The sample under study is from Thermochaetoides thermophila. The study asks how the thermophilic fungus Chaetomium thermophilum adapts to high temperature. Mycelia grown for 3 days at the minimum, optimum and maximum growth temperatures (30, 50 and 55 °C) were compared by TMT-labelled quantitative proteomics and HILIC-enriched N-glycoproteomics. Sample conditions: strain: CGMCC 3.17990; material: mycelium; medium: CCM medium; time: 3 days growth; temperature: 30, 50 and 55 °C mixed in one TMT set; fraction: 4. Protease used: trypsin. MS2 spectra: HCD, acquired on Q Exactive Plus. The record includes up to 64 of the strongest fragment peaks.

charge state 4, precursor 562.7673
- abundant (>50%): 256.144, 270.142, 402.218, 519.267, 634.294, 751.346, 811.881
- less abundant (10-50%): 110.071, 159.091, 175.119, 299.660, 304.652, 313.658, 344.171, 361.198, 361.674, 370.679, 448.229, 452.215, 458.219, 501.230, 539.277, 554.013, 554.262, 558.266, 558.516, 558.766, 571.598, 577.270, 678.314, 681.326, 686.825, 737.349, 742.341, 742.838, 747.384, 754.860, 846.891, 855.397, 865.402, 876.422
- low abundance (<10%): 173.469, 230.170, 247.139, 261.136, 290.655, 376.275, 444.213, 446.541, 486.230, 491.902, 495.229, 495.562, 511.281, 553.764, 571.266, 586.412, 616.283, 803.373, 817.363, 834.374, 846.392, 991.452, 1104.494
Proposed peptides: {"[TMT6plex]-GDHSNFVRDDELDASWR": 0.99}
Mods: a TMT 6/10/11-plex tag on the N-terminus
Monoisotopic mass: 2247.0508 Da
Precursor error: -4.7 ppm
Intensity explained: 81%
Source protein: Glucose-6-phosphate 1-dehydrogenase (CTHT_0057650, G0SCL4)
Observed mass: 2247.040 Da
Fragment assignments: 110.07 = H immonium | 159.09 = W immonium | 175.12 = y1 | 230.17 = tag ion | 261.14 = b3-H2O^2 | 270.14 = b3^2 | 304.65 = b4-H2O^2 | 313.66 = b4^2 | 344.17 = y2-NH3 | 361.20 = y2 | 361.67 = b5-H2O^2 | 370.68 = b5^2 | 402.22 = b2 | 444.21 = b6^2 | 448.23 = y3 | 458.22 = b10^3 | 486.23 = int(VRDD) | 501.23 = b11^3 | 511.28 = a3 | 519.27 = y4 | 539.28 = b3 | 558.27 = precursor-H2O^4 | 558.52 = precursor-NH3^4 | 558.77 = precursor-NH3^4 M+1 | 577.27 = b13^3 | 616.28 = y15^3 | 634.29 = y5 | 678.31 = b10-NH3^2 | 681.33 = y11^2 | 686.83 = b10^2 | 742.34 = b11-H2O^2 | 742.84 = b11-NH3^2 | 747.38 = y6 | 751.35 = b11^2 | 754.86 = y12^2 | 803.37 = y13-NH3^2 | 811.88 = y13^2 | 846.39 = y14-H2O^2 | 846.89 = y14-NH3^2 | 855.40 = y14^2 | 865.40 = b13^2 | 876.42 = y7 | 991.45 = y8